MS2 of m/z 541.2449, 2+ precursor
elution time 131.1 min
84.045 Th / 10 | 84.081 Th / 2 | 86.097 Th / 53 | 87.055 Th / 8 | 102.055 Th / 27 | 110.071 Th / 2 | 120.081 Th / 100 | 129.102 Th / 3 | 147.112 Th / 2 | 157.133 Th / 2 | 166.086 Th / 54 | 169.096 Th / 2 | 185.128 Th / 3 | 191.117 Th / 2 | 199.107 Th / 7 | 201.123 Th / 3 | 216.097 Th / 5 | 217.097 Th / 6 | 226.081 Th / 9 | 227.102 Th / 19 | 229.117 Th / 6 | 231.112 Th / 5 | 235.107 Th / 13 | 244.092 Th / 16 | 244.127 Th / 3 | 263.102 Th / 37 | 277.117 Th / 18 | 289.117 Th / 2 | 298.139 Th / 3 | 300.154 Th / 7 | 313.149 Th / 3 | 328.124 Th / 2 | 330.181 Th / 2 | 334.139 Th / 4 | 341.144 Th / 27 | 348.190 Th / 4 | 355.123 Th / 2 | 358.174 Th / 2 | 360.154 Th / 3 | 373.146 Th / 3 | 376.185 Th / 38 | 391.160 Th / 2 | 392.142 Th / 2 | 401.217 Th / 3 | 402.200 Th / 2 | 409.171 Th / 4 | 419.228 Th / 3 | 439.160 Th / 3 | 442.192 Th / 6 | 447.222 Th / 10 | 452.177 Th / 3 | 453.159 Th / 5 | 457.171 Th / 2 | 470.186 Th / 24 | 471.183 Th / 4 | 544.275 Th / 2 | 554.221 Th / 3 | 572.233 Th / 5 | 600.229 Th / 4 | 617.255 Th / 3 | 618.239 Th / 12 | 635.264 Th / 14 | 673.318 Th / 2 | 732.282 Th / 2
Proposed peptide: FDLAPENEF
Confidence: 99%
Mods: none; Mass error: -1.1 ppm; Explained intensity: 86%; Observed mass: 1080.475 Da
Annotated peaks:
y1 166.086
y3 409.171
y5 635.264
b2 263.102
b3 376.185
b4 447.222
b5 544.275
b6 673.318
y2-H2O 277.117
y3-H2O 391.160
y3-NH3 392.142
y5-H2O 617.255
y5-NH3 618.239
b3-H2O 358.174
a2 235.107
a3 348.190
a4 419.228
int(LA-CO) 157.133
int(AP) 169.096
int(LA) 185.128
int(PE-CO) 199.107
int(DL-CO) 201.123
int(EN-CO) 216.097
int(EN-H2O) 226.081
int(PE) 227.102
int(DL) 229.117
int(EN) 244.092
int(APE) 298.139
int(DLA) 300.154
int(PEN) 341.144
int(PENE) 470.186
imm. E-H2O 84.045
imm. L/I 86.097
imm. N 87.055
imm. E 102.055
imm. F 120.081

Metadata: organism=Drosophila melanogaster. Conditions of this sample: material: whole larvae lysate; extract: anti-Myc immunoprecipitation. enzyme=trypsin. Tandem mass spectra were obtained on Q Exactive.